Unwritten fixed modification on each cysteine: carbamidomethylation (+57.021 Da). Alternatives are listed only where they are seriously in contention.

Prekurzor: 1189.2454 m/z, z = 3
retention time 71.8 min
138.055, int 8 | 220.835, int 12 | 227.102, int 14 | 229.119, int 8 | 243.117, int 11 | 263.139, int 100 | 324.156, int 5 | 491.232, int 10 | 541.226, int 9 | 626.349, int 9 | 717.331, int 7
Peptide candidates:
1. EVALGVGIPGDSIVTLADRGECVPGEQEPEPMPF	possible
Measured neutral mass: 3564.714 Da
Matched peaks:
  263.139 y2
  491.232 y4
  717.331 y6
  229.119 b2
  626.349 b7
  227.102 EP internal
  324.156 PEP internal
  541.226 PGEQE internal

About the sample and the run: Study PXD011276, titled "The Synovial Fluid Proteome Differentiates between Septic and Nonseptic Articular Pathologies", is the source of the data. Origin (species): Equus caballus. Recorded for this sample: material: synovial fluid; health: osteochondrosis; extract: ProteoMiner low-abundance protein enrichment, on-bead tryptic digest. Proteins were digested with trypsin. Instrument: Q Exactive.